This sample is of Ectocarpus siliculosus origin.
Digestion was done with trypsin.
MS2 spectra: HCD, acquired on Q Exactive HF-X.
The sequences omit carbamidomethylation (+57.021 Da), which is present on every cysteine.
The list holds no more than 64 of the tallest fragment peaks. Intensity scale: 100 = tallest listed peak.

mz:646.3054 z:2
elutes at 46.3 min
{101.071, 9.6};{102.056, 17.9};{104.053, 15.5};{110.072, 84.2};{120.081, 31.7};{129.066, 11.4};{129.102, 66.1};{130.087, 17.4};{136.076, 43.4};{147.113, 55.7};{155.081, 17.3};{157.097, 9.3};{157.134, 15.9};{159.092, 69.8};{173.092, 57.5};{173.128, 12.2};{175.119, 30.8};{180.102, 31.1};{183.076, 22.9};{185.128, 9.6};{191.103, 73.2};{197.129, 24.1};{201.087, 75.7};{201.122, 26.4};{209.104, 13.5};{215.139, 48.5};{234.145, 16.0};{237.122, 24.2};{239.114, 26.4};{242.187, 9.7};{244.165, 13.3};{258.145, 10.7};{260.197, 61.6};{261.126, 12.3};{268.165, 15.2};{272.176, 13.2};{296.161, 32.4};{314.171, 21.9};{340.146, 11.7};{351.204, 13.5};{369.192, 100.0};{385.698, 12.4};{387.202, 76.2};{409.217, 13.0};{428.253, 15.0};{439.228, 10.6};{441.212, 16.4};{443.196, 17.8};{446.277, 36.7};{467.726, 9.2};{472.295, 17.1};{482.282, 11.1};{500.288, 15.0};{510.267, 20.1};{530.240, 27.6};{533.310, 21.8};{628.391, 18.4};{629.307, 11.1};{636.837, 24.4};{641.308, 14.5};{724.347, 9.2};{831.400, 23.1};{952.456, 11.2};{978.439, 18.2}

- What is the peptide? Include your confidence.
  EALM(+15.99)TTVHAMTA
Confidence: almost certain, 99%

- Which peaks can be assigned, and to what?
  {"a1": 102.056, "imm M": 104.053, "imm H": 110.072, "a2": 173.092, "b2-H2O": 183.076, "y2": 191.103, "b2": 201.087, "b3-H2O": 296.161, "b3": 314.171, "int HAM": 340.146, "int TVHA": 409.217, "int TTVH": 439.228, "b8-H2O²⁺": 441.212, "b4-H2O": 443.196, "y5": 530.240, "y6": 629.307, "y8": 831.400, "b9-H2O": 952.456, "y9": 978.439}

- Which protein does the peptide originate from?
  Glyceraldehyde-3-phosphate dehydrogenase (GAP, D7FSU9), residues 214 to 225.

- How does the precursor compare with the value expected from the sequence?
  The expected m/z is 646.3047, making the error +1.1 ppm.